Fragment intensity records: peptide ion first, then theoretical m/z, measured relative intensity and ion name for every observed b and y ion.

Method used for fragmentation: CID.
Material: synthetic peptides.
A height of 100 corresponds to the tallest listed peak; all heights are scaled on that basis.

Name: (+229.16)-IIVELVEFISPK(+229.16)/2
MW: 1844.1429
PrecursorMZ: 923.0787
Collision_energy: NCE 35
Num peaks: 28
343.254 28 b1
376.276 28 y1
456.338 40 b2
473.328 100 y2
475.281 7 y6 2+
524.816 41 y7 2+
555.407 26 b3
560.361 54 y3
581.358 5 y8 2+
645.879 7 y9 2+
673.445 24 y4
684.449 86 b4
695.413 6 y10 2+
751.955 25 y11 2+
797.533 95 b5
820.513 48 y5
896.602 87 b6
949.556 81 y6
1025.644 56 b7
1048.624 67 y7
1161.708 42 y8
1172.713 27 b8
1285.797 28 b9
1290.751 39 y9
1372.829 62 b10
1389.819 25 y10
1469.882 6 b11
1502.903 32 y11

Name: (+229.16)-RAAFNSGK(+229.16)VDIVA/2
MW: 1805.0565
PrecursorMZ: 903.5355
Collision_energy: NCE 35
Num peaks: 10
645.888 5 b8 2+
675.414 1 b4
695.422 3 b9 2+
752.935 100 b10 2+
789.457 1 b5
809.477 16 b11 2+
859.012 13 b12 2+
873.561 3 y6
1349.763 1 y11
1420.800 1 y12

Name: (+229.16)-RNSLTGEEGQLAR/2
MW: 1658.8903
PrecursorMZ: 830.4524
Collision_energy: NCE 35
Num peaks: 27
359.240 4 y3
386.271 17 b1
429.753 1 b6 2+
480.741 4 y9 2+
487.299 3 y4
500.314 8 b2
544.320 100 y5
558.796 9 b8 2+
587.346 1 b3
637.820 17 y12 2+
673.363 73 y6
700.430 8 b4
707.878 3 b11 2+
743.397 55 b12 2+
802.405 8 y7
858.500 8 b6
859.427 16 y8
960.474 18 y9
987.542 60 b7
1073.559 13 y10
1116.585 64 b8
1160.591 22 y11
1173.606 6 b9
1274.634 43 y12
1301.665 10 b10
1414.749 9 b11
1485.786 47 b12

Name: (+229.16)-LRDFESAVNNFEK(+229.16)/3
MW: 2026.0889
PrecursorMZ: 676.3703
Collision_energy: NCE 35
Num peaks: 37
250.181 5 b2 2+
307.695 38 b3 2+
326.697 2 y3 2+
343.254 3 b1
376.276 62 y1
381.229 3 b4 2+
383.718 1 y4 2+
440.740 2 y5 2+
445.750 27 b5 2+
489.266 19 b6 2+
490.274 8 y6 2+
499.355 2 b2
505.318 93 y2
524.785 71 b7 2+
525.793 9 y7 2+
574.319 74 b8 2+
614.382 14 b3
631.341 100 b9 2+
633.830 4 y9 2+
652.387 59 y3
688.362 86 b10 2+
707.364 2 y10 2+
761.896 63 b11 2+
766.430 38 y4
826.418 46 b12 2+
842.928 3 y12 2+
880.473 43 y5
890.493 9 b5
977.525 4 b6
979.541 8 y6
1048.562 23 b7
1050.578 6 y7
1137.610 5 y8
1147.631 19 b8
1261.674 5 b9
1375.717 2 b10
1413.721 9 y10

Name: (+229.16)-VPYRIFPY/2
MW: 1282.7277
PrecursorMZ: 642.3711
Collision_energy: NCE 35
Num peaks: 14
279.134 14 y2
329.239 32 b1
373.232 13 b4 2+
426.202 3 y3
429.729 2 y6 2+
429.774 4 b5 2+
503.308 18 b6 2+
551.834 6 b7 2+
589.355 3 b3
695.388 1 y5
745.456 2 b4
858.451 3 y6
955.504 100 y7
1005.608 7 b6

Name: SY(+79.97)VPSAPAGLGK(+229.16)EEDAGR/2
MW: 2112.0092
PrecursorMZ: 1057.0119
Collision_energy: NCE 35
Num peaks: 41
303.178 8 y3
331.069 3 b2
418.204 4 y4
430.137 5 b3
547.247 4 y5
602.330 4 y9 2+
614.222 2 b5
630.841 3 y10 2+
666.359 2 y11 2+
676.290 5 y6
685.259 5 b6
714.886 32 y12 2+
750.404 37 y13 2+
782.312 2 b7
783.892 1 b13 2+
793.920 3 y14 2+
842.447 100 y15 2+
848.413 1 b14 2+
853.349 4 b8
891.981 21 y16 2+
905.927 4 b15 2+
910.371 8 b9
941.445 3 b16 2+
969.956 5 b17 2+
1013.496 19 y17 2+
1023.455 5 b10
1033.548 10 y7
1080.476 2 b11
1090.569 14 y8
1203.653 3 y9
1260.675 10 y10
1331.712 3 y11
1428.764 20 y12
1437.734 9 b12
1499.802 5 y13
1566.777 3 b13
1586.834 2 y14
1683.886 2 y15
1695.819 5 b14
1810.846 11 b15
1938.905 3 b17

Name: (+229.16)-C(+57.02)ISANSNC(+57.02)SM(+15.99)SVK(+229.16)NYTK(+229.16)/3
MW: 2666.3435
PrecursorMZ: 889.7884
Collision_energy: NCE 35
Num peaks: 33
376.276 14 y1
377.718 2 y4 2+
390.201 16 b1
477.323 8 y2
503.285 14 b2
556.347 12 y5 2+
590.317 10 b3
605.882 12 y6 2+
640.387 12 y3
649.398 14 y7 2+
661.354 10 b4
722.915 4 y8 2+
754.430 20 y4
766.431 6 y9 2+
775.397 18 b5
846.447 12 y10 2+
862.429 100 b6
946.984 2 y12 2+
957.468 14 b13 2+
976.472 8 b7
1004.006 4 y13 2+
1014.489 6 b14 2+
1039.524 8 y14 2+
1083.040 22 y15 2+
1096.021 8 b15 2+
1111.688 12 y5
1136.503 6 b8
1139.582 14 y16 2+
1146.545 6 b16 2+
1210.756 6 y6
1223.535 49 b9
1297.788 4 y7
1531.855 2 y9

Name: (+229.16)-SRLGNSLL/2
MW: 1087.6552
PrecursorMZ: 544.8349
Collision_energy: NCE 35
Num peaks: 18
245.186 4 y2
317.202 1 b1
322.208 3 b4 2+
332.218 3 y3
379.230 10 b5 2+
386.737 3 y7 2+
422.746 51 b6 2+
446.261 3 y4
473.303 11 b2
479.288 100 b7 2+
503.282 4 y5
586.387 4 b3
616.366 4 y6
643.409 6 b4
757.452 7 b5
772.468 4 y7
844.484 7 b6
957.568 3 b7

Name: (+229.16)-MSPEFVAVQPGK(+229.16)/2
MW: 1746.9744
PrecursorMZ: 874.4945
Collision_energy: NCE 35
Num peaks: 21
361.211 11 b1
376.276 16 y1
433.297 10 y2
448.243 19 b2
530.350 100 y3
545.295 1 b3
658.409 16 y4
674.338 19 b4
757.477 15 y5
821.406 24 b5
828.514 31 y6
920.475 31 b6
927.582 11 y7
991.512 31 b7
1074.651 11 y8
1090.580 35 b8
1203.693 2 y9
1218.639 44 b9
1300.746 20 y10
1372.713 1 b11
1387.778 8 y11

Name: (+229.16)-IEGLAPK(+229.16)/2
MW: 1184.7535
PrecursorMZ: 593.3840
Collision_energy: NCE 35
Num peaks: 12
343.254 24 b1
376.276 14 y1
472.297 40 b2
473.328 100 y2
529.318 14 b3
544.366 25 y3
642.402 34 b4
657.450 6 y4
713.440 69 b5
714.471 49 y5
810.492 5 b6
843.514 33 y6

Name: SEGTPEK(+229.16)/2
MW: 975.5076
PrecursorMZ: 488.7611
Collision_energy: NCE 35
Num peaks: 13
217.082 6 b2
274.103 2 b3
352.213 2 y4 2+
375.151 46 b4
376.276 18 y1
380.724 4 y5 2+
445.245 2 y6 2+
472.204 7 b5
505.318 7 y2
601.246 3 b6
602.371 100 y3
703.419 1 y4
760.440 6 y5